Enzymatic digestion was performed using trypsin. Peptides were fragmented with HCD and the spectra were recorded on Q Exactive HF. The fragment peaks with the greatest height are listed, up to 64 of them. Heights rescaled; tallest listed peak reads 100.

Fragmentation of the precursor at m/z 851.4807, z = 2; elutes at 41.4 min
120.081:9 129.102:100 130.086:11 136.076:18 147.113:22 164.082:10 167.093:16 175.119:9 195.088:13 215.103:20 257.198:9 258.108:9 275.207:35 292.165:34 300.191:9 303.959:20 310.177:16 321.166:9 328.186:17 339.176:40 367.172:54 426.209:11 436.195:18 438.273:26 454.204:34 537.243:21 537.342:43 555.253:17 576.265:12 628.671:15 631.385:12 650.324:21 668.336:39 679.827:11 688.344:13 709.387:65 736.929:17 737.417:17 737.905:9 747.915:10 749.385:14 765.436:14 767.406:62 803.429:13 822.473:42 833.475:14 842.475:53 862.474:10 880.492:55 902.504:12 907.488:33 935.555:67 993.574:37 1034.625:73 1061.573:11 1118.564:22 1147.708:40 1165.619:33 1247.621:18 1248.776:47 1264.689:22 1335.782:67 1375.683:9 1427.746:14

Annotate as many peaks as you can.
147.113 -> y1 +K, 275.207 -> y2 +K, 438.273 -> y3 +Y, 537.342 -> y4 +V, 709.387 -> y6 +GD, 822.473 -> y7 +I, 935.555 -> y8 +L, 1034.625 -> y9 +V, 1147.708 -> y10 +L, 1335.782 -> y12 +ST, 736.929 -> y13 2+ +H, 765.436 -> y14 2+ +G, 367.172 -> b4, 454.204 -> b5 +S, 555.253 -> b6 +T, 668.336 -> b7 +L, 767.406 -> b8 +V, 880.492 -> b9 +L, 993.574 -> b10 +I, 1165.619 -> b12 +GD, 1264.689 -> b13 +V, 1427.746 -> b14 +Y, 129.102 -> y1-H2O, 130.086 -> y1-NH3, 257.198 -> y2-H2O, 436.195 -> b5-H2O, 537.243 -> b6-H2O, 650.324 -> b7-H2O, 862.474 -> b9-H2O, 339.176 -> a4, 426.209 -> a5, 842.475 -> parent-H2O 2+, 167.093 -> int(GH-CO), 195.088 -> int(GH), 215.103 -> int(DV), 292.165 -> int(YK), 136.076 -> immonium Y

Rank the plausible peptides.
ATGHSTLVLIGDVYKK, almost certain, 99%

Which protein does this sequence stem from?
Myomesin-1 (Myom1, Q62234), residues 1307 to 1322.

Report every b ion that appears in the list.
b4, b5, b6, b7, b8, b9, b10, b12, b13 and b14.

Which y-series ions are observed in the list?
y1, y2, y3, y4, y6, y7, y8, y9, y10, y12, y13 and y14.